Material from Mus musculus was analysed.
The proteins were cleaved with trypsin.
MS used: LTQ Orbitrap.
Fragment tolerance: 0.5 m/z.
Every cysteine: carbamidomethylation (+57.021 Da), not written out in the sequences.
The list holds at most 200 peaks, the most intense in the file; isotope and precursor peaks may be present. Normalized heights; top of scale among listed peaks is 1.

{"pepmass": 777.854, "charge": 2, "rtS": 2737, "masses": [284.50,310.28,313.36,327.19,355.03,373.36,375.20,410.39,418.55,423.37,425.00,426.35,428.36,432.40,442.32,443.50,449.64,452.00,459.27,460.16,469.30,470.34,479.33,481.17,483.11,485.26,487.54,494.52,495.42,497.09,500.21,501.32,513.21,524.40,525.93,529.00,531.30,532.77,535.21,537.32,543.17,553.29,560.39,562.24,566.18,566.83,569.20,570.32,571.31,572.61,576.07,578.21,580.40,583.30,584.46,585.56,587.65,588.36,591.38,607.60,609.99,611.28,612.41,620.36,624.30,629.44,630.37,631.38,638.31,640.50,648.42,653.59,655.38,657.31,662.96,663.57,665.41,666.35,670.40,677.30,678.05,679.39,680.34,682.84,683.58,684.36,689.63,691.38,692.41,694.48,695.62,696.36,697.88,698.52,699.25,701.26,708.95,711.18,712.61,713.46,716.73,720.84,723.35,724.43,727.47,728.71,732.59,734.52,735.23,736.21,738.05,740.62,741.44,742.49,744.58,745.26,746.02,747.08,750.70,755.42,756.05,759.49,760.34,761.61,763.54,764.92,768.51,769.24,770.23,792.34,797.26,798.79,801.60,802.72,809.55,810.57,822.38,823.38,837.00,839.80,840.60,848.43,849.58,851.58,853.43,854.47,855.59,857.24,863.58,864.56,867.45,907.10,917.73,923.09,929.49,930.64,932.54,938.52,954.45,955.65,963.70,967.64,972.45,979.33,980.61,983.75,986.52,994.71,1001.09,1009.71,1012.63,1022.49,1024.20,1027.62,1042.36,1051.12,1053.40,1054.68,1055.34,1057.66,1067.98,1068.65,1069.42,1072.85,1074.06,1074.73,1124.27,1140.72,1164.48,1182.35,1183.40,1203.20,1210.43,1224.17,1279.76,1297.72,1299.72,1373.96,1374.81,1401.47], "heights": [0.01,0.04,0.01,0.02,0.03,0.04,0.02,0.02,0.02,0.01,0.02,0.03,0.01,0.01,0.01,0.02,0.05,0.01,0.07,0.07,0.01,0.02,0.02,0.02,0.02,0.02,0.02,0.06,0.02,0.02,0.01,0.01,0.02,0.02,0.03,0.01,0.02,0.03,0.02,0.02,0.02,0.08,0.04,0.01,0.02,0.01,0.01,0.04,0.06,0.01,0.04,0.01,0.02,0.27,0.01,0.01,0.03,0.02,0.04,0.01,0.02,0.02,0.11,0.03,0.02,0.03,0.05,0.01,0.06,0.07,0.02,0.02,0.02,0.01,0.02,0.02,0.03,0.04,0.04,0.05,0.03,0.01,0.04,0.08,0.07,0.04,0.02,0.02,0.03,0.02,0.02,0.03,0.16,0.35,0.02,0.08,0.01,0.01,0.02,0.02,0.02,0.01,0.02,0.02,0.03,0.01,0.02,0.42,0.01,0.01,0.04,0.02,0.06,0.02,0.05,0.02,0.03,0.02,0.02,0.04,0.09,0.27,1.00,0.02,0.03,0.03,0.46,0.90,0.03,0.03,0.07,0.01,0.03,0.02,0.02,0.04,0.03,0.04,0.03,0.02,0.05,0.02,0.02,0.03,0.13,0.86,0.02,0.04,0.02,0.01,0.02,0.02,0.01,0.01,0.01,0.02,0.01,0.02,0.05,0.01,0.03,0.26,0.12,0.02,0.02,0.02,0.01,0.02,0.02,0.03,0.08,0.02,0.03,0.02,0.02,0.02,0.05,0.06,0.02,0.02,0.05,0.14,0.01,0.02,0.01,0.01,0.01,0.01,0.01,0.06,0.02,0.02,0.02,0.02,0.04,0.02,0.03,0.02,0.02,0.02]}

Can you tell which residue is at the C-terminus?
Arginine, i.e. R.

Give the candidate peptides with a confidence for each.
* CPDNTLGVDCIER(+6) - 0.99

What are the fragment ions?
310.28 is y2 | 583.30 is y4 | 698.52 is y5 | 854.47 is y7 | 967.64 is y8 | 1068.65 is y9 | 697.88 is y12^2 | 701.26 is b6 | 972.45 is b9 | 680.34 is y5-H2O | 570.32 is b5-H2O | 571.31 is b5-NH3 | 954.45 is b9-H2O | 459.27 is a4 | 769.24 is prec-H2O^2 | 584.46 is y4 M+1 | 855.59 is y7 M+1 | 955.65 is b9-H2O M+1